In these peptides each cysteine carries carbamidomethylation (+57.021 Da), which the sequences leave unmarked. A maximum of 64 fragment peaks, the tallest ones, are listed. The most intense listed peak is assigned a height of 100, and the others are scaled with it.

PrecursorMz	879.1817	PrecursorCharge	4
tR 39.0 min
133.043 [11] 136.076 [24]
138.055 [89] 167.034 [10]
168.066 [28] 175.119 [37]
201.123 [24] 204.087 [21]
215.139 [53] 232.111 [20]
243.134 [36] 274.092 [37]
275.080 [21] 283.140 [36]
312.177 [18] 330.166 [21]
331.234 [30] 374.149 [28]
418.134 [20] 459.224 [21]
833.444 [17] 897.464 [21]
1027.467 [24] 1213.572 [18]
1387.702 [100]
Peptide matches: {"IESSSSHVAEGQTLDLNCVVPGQAHAQVTWHR": 0.60}
Ion assignments: 133.043 is imm. C(cam), 175.119 is y1, 201.123 is internal-VT, 215.139 is a2, 243.134 is b2, 275.080 is internal-NC, 283.140 is internal-PGQ, 312.177 is y2, 330.166 is b3, 374.149 is internal-NCV, 897.464 is y7, 1027.467 is b10, 1387.702 is y12

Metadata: Origin (species): Equus caballus. The sample: material: synovial fluid; health: osteoarthritis; extract: ProteoMiner low-abundance protein enrichment, on-bead tryptic digest. Proteins were proteolysed with trypsin. Instrument | Q Exactive.